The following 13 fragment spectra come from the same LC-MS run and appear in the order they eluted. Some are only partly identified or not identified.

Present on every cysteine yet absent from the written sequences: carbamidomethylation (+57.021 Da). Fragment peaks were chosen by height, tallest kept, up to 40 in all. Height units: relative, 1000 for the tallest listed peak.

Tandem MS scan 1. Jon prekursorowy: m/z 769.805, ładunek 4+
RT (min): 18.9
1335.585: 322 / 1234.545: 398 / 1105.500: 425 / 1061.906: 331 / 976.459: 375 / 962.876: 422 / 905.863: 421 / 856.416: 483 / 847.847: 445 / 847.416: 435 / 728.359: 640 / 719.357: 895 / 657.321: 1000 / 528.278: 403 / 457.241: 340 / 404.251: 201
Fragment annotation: 404.251 is y3; 457.241 is b4; 528.278 is b5; 657.321 is b6; 719.357 is y6; 728.359 is b7; 847.416 is y7; 847.847 is y14²⁺; 856.416 is b8; 962.876 is y16²⁺; 976.459 is y8; 1061.906 is y18-H3PO4²⁺; 1105.500 is y9; 1234.545 is y10; 1335.585 is y11
Candidates:
1. KAQEAEAQS(ph)EDDDEDTEEEQGEEKEK (confidence 0.99)

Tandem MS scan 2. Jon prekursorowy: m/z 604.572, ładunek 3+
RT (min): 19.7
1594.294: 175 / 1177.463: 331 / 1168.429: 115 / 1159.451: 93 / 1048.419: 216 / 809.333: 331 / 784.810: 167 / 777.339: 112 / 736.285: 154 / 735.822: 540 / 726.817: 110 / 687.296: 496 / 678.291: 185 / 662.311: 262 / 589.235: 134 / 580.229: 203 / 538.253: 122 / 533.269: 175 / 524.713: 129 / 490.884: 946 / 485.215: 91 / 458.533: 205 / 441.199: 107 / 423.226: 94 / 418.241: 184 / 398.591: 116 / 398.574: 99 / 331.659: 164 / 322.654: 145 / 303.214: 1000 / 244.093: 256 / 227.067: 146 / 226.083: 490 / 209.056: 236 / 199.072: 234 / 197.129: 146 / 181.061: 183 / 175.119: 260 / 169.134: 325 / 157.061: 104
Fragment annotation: 169.134 is internal PV-CO; 175.119 is y1; 197.129 is internal PV; 226.083 is b2-H2O; 227.067 is b2-NH3; 244.093 is b2; 303.214 is y2; 322.654 is y5-H2O²⁺; 331.659 is y5²⁺; 418.241 is y3; 423.226 is internal PPVE; 441.199 is internal PVED; 524.713 is y9-H3PO4²⁺; 533.269 is y4; 538.253 is internal PPVED; 589.235 is y10-H3PO4²⁺; 662.311 is y5; 687.296 is y12-H3PO4²⁺; 735.822 is y13-H3PO4²⁺; 736.285 is y12²⁺; 777.339 is y6; 784.810 is y13²⁺; 1048.419 is y9-H3PO4; 1177.463 is y10-H3PO4
Candidates:
1. ENPPVEDS(ph)SDEDDKR (confidence 0.60)
2. ENPPVEDSS(ph)DEDDKR (confidence 0.40)
These differ only in where the modification sits.

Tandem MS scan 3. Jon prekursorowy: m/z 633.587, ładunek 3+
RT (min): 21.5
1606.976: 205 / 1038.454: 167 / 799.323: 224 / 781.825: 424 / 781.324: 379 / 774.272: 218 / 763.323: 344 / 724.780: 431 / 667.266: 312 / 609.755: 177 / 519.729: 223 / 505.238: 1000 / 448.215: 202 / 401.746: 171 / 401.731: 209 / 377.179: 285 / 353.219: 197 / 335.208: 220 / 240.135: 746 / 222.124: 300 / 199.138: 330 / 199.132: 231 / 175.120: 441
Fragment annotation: 175.120 is y1; 222.124 is b2-H2O; 240.135 is b2; 335.208 is b3-H2O; 353.219 is b3; 377.179 is y3; 448.215 is y4; 505.238 is y5; 519.729 is b9-H3PO4²⁺; 609.755 is y11-H3PO4²⁺; 667.266 is y12-H3PO4²⁺; 724.780 is y13-H3PO4²⁺; 763.323 is y7; 781.324 is y14-H3PO4²⁺; 781.825 is y14-H3PO4²⁺ isotope; 1038.454 is b9-H3PO4
Candidates:
1. (pyro)-QKIDDRDS(ph)DEEGASDR (confidence 0.99)

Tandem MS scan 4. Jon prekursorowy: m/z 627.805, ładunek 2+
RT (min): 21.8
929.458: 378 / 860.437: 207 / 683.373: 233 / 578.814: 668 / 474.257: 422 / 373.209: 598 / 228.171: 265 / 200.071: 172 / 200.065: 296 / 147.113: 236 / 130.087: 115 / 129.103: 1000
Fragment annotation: 129.103 is y1-H2O; 130.087 is y1-NH3; 147.113 is y1; 228.171 is b2; 373.209 is y3; 474.257 is y4; 578.814 is prec-H3PO4²⁺; 683.373 is b7-H3PO4; 860.437 is y8; 929.458 is y9-H3PO4
Candidates:
1. KVS(ph)GTLDTPEK (confidence 0.95)

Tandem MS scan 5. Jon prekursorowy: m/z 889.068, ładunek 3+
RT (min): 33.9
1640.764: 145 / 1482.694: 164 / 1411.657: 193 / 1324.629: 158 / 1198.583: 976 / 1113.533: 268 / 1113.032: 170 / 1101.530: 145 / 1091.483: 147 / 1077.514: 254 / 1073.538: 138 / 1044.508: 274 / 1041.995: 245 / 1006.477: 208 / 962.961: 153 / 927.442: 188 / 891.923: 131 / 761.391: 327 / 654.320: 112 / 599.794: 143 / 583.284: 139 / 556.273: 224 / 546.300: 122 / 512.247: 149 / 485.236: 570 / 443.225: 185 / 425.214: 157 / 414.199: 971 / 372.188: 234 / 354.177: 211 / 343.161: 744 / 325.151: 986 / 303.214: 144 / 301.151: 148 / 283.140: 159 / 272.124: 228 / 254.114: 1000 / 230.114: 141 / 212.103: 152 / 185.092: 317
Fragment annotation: 185.092 is b2; 212.103 is internal GPG; 230.114 is internal ASA; 254.114 is b3-H2O; 272.124 is b3; 301.151 is internal ASAA; 303.214 is y2; 325.151 is b4-H2O; 343.161 is b4; 372.188 is internal GGEK; 414.199 is b5; 485.236 is b6; 546.300 is y5; 556.273 is b7; 599.794 is y13²⁺; 761.391 is y8; 891.923 is y21-H3PO4²⁺; 962.961 is y23-H3PO4²⁺; 1006.477 is y24-H3PO4²⁺; 1041.995 is y25-H3PO4²⁺; 1044.508 is y11; 1077.514 is y26-H3PO4²⁺; 1101.530 is y12; 1113.032 is y27-H3PO4²⁺; 1113.533 is y27-H3PO4²⁺ isotope; 1198.583 is y13; 1324.629 is y15-H3PO4; 1411.657 is y16-H3PO4; 1482.694 is y17-H3PO4; 1640.764 is y19-H3PO4
Candidates:
1. (ac)-AASAAAASAAAASAASGS(ph)PGPGEGSAGGEKR (confidence 0.95)

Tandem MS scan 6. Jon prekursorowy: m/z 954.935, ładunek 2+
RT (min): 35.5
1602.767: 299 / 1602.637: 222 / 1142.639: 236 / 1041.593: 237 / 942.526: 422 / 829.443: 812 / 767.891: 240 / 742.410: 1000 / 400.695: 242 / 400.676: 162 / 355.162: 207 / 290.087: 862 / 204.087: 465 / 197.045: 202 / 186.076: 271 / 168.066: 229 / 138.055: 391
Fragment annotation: 355.162 is internal PQE; 742.410 is y6; 829.443 is y7; 942.526 is y8; 1041.593 is y9; 1142.639 is y10
Candidates:
1. AS(ph)PNSDDTVLSPQELQK (confidence 0.60)
2. ASPNS(ph)DDTVLSPQELQK (confidence 0.25)
These differ only in where the modification sits.

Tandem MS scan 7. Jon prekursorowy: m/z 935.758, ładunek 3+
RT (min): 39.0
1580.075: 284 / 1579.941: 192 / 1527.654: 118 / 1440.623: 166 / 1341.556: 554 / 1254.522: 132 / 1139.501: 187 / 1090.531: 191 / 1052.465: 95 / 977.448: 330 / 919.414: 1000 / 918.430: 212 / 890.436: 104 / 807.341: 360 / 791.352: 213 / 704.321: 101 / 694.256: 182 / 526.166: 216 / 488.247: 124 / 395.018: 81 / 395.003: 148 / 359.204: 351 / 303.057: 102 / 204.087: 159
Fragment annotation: 359.204 is y3; 488.247 is y4; 526.166 is b4; 694.256 is b6; 704.321 is y6; 791.352 is y7; 807.341 is b7; 977.448 is b9; 1052.465 is y9; 1090.531 is b10; 1139.501 is y10; 1254.522 is y11; 1341.556 is y12; 1440.623 is y13; 1527.654 is y14
Candidates:
1. RS(ph)SDPALIGLSTSVSDSNFSSEEPSR (confidence 0.60)
2. RSS(ph)DPALIGLSTSVSDSNFSSEEPSR (confidence 0.40)
These differ only in where the modification sits.

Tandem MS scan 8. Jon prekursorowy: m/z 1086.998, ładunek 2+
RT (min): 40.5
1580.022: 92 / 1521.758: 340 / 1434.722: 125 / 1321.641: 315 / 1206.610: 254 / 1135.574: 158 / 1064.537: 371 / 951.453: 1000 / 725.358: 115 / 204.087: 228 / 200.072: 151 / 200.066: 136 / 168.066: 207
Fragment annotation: 725.358 is y6; 951.453 is y8; 1064.537 is y9; 1135.574 is y10; 1206.610 is y11; 1321.641 is y12; 1434.722 is y13; 1521.758 is y14
Candidates:
1. NSSS(ph)PVSLDAALPESSNVYR (confidence 0.60)
2. NSS(ph)SPVSLDAALPESSNVYR (confidence 0.15)
3. NS(ph)SSPVSLDAALPESSNVYR (confidence 0.15)
These differ only in where the modification sits.

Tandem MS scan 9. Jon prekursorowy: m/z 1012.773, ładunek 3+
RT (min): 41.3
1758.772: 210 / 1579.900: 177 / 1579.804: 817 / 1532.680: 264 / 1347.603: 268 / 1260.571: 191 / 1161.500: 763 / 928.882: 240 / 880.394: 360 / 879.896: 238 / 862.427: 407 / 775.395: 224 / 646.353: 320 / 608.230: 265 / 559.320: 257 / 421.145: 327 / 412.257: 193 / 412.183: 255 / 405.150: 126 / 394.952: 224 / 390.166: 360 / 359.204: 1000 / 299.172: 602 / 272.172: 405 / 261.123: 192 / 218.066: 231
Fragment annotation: 261.123 is internal PY; 272.172 is y2; 299.172 is b3; 359.204 is y3; 390.166 is internal PYE; 412.183 is internal PEGQ; 412.257 is b4; 559.320 is y5; 646.353 is y6; 775.395 is y7; 862.427 is y8; 879.896 is y17-H3PO4²⁺; 880.394 is y17-H3PO4²⁺ isotope; 928.882 is y17²⁺; 1161.500 is y11-H3PO4; 1260.571 is b11-NH3; 1347.603 is y13-H3PO4; 1532.680 is y15-H3PO4; 1758.772 is y17-H3PO4
Candidates:
1. GIQLYDTPYEPEGQSVDS(ph)DSESTVSPR (confidence 0.90)

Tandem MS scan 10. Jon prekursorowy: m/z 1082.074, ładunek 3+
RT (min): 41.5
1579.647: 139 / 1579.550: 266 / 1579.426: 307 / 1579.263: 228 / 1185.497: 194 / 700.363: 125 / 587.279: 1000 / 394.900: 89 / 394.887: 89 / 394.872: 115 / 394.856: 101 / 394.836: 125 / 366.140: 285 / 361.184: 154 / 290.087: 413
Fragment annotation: 361.184 is y3; 587.279 is y5; 700.363 is y6; 1185.497 is y11-H3PO4
Candidates:
1. YDTNNNEEEEGEQFDFDS(ph)GDEIPEADR (confidence 0.60)

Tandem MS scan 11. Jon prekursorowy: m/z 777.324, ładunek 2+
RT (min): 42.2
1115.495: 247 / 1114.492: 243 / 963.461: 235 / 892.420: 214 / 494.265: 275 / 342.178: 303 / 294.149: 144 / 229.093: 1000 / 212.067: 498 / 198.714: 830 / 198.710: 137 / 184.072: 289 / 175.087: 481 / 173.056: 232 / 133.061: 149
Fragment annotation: 212.067 is b2-NH3; 229.093 is b2; 294.149 is y2; 342.178 is b3; 494.265 is y4; 1114.492 is y10-H3PO4; 1115.495 is y10-H3PO4 isotope
Candidates:
1. NNLSAS(ph)MFDLSM(ox)K (confidence 0.50)
2. NNLS(ph)ASMFDLSM(ox)K (confidence 0.35)
These differ only in where the modification sits.

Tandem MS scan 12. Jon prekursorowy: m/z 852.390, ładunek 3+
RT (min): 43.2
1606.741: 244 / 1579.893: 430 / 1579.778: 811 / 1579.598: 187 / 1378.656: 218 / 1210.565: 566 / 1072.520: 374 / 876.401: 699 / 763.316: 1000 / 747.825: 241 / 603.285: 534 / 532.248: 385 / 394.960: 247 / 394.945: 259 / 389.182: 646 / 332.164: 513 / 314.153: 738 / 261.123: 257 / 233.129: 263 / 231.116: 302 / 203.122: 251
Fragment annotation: 203.122 is a2; 231.116 is b2; 233.129 is internal PY-CO; 261.123 is internal PY; 314.153 is b3-H2O; 332.164 is b3; 389.182 is internal PYQ; 532.248 is y5; 603.285 is y6; 747.825 is y14²⁺; 763.316 is y7; 876.401 is y8; 1072.520 is y10
Candidates:
1. VMTIPYQPMPASS(ph)PVICAGGQDR (confidence 0.75)
2. VMTIPYQPMPAS(ph)SPVICAGGQDR (confidence 0.15)
These differ only in where the modification sits.

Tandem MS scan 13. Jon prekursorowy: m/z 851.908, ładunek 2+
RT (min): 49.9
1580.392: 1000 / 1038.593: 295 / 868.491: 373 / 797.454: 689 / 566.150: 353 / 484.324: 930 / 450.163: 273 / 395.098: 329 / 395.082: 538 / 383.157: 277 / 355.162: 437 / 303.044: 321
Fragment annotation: 484.324 is y4; 566.150 is b5; 797.454 is y7; 868.491 is y8; 1038.593 is y10
Candidates:
1. (pyro)-QTS(ph)GEVGLAPTDPVLR (confidence 0.60)
2. (pyro)-QT(ph)SGEVGLAPTDPVLR (confidence 0.30)
These differ only in where the modification sits.

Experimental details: The sample was sourced from Homo sapiens. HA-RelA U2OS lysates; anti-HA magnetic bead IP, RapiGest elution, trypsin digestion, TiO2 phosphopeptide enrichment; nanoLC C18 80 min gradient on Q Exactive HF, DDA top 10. Sample details: strain: U2OS; material: cells; genotype: stable HA-RelA expression; treatment: etoposide; dose: 50 µM; time: 120 min; medium: DMEM with 10% FBS; extract: anti-HA RelA immunoprecipitation, TiO2 phosphopeptide enrichment. Protease for the digest: trypsin. The measurements used Q Exactive HF as the mass spectrometer and HCD for fragmentation.